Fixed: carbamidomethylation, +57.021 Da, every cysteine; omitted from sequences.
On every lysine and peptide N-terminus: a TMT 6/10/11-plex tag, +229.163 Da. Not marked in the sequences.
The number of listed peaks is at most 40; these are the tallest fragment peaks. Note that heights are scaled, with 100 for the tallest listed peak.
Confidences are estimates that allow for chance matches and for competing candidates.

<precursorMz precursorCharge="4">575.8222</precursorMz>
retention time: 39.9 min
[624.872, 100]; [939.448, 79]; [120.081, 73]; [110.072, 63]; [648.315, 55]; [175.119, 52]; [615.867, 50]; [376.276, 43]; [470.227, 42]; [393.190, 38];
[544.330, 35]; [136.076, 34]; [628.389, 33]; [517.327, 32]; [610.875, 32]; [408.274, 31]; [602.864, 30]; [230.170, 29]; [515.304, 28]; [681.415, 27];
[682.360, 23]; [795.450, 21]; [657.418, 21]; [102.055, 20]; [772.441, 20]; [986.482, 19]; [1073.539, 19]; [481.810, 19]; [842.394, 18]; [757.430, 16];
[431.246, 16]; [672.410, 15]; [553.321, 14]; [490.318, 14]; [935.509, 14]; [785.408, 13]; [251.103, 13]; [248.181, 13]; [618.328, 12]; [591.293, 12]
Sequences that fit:
1) IKDFANTIPGHGGIMDR | confident
Modified residues: only the fixed ones | Molecular formula: C96[13C]8H168N26[15N]2O28S | Error: +3.7 ppm | Matched intensity: 59% | Bond coverage: 10 of 16 | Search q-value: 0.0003 | Stretches of unproven order: I1-D3, N6-T7, G13-D16
Fragment matches:
[624.872, 100] "b7 2+"; [939.448, 79] "y9"; [120.081, 73] "immonium F"; [110.072, 63] "immonium H"; [648.315, 55] "y6"; [175.119, 52] "y1"; [615.867, 50] "b7-H2O 2+"; [376.276, 43] "?"; [470.227, 42] "y9 2+"; [393.190, 38] "y7 2+";
[544.330, 35] "?"; [136.076, 34] "?"; [628.389, 33] "?"; [517.327, 32] "b5 2+"; [610.875, 32] "?"; [408.274, 31] "b3 2+"; [602.864, 30] "?"; [230.170, 29] "tag ion"; [515.304, 28] "?"; [681.415, 27] "b8 2+";
[682.360, 23] "?"; [795.450, 21] "?"; [657.418, 21] "?"; [102.055, 20] "?"; [772.441, 20] "?"; [986.482, 19] "?"; [1073.539, 19] "?"; [481.810, 19] "b4 2+"; [842.394, 18] "y8"; [757.430, 16] "?";
[431.246, 16] "?"; [672.410, 15] "b8-H2O 2+"; [553.321, 14] "?"; [490.318, 14] "?"; [935.509, 14] "?"; [785.408, 13] "?"; [251.103, 13] "?"; [248.181, 13] "?"; [618.328, 12] "?"; [591.293, 12] "y5"

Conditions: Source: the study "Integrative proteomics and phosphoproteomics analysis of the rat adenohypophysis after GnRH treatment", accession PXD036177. Organism: Rattus norvegicus. Sample conditions: material: adenohypophysis; multiplexed conditions: negative control and GnRH (gonadorelin) treated. For digestion, trypsin was used. Instrument: Q Exactive HF, HCD.